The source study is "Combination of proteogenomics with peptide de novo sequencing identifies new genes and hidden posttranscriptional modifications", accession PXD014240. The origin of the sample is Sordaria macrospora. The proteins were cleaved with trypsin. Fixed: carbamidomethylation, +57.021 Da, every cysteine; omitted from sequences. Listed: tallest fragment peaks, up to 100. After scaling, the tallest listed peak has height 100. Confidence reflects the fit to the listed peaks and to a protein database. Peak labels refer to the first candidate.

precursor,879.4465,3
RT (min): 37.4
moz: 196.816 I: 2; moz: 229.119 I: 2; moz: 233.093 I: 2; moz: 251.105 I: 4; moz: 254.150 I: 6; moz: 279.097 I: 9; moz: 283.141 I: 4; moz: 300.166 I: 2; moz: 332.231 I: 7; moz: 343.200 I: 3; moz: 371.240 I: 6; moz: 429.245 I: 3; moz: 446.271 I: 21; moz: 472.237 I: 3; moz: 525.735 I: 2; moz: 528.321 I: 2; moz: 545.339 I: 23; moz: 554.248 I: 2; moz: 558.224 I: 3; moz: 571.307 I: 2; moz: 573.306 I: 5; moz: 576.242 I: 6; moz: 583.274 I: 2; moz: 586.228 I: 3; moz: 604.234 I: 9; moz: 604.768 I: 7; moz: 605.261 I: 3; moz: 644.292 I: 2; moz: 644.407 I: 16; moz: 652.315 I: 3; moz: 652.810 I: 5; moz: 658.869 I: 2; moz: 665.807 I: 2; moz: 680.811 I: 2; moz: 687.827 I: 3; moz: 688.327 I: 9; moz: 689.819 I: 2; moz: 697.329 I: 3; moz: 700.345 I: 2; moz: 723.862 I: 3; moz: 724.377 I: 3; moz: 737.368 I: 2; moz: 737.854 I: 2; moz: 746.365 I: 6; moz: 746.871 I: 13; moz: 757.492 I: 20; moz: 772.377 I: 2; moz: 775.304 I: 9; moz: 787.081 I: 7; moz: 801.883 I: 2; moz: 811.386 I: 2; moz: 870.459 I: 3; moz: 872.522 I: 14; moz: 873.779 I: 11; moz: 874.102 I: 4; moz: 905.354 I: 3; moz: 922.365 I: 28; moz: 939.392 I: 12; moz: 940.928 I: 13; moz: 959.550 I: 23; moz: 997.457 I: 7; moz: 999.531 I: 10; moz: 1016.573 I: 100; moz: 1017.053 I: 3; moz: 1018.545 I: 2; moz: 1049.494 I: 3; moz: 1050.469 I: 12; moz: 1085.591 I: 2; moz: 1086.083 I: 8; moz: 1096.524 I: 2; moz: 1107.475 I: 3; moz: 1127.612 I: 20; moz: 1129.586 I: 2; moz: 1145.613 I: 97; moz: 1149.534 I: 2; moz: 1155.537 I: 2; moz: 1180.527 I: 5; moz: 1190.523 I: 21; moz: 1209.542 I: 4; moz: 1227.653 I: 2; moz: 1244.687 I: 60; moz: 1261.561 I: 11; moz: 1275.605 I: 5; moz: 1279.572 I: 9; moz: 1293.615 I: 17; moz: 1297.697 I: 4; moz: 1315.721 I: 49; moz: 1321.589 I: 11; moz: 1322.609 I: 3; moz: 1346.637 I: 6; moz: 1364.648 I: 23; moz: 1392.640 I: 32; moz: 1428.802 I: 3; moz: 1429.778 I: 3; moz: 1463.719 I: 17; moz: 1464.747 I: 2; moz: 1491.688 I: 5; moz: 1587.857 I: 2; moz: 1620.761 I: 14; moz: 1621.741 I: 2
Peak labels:
int. VE	229.119
a2	251.105
b2	279.097
int. NGK	300.166
y3	332.231
int. GTIA	343.200
y4-NH3	429.245
y4	446.271
b9 2+	525.735
y5-NH3	528.321
y5	545.339
b10 2+	554.248
y11 2+	573.306
a5	576.242
b5-H2O	586.228
b5	604.234
b11 2+	604.768
y6	644.407
b12-H2O 2+	652.315
b13-H2O 2+	687.827
b14-H2O 2+	737.368
b14-NH3 2+	737.854
b14 2+	746.365
y7	757.492
b7	775.304
b15-H2O 2+	801.883
y8	872.522
precursor-NH3 3+	873.779
b8	922.365
y9	959.550
y10	1016.573
y20 2+	1017.053
b9	1050.469
y21 2+	1085.591
b10	1107.475
y11-H2O	1127.612
y11	1145.613
b11-H2O	1190.523
y12-NH3	1227.653
y12	1244.687
y13-H2O	1297.697
y13	1315.721
b13	1392.640
y14	1428.802
b15	1620.761
Match: YDSTHGNFKGTIAVEGSDLVVNGKK
Certainty: 0.99
Other candidates: none close
Mods: none; Chemical formula: C115H182N32O39; Calculated mass: 2635.3242 Da; Matched intensity: 70%; Bond coverage: 19 of 24; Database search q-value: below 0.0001; Protein: Glyceraldehyde-3-phosphate dehydrogenase (GPD, Q8WZN0); Taxon: Sordaria macrospora; Measured neutral mass: 2635.318 Da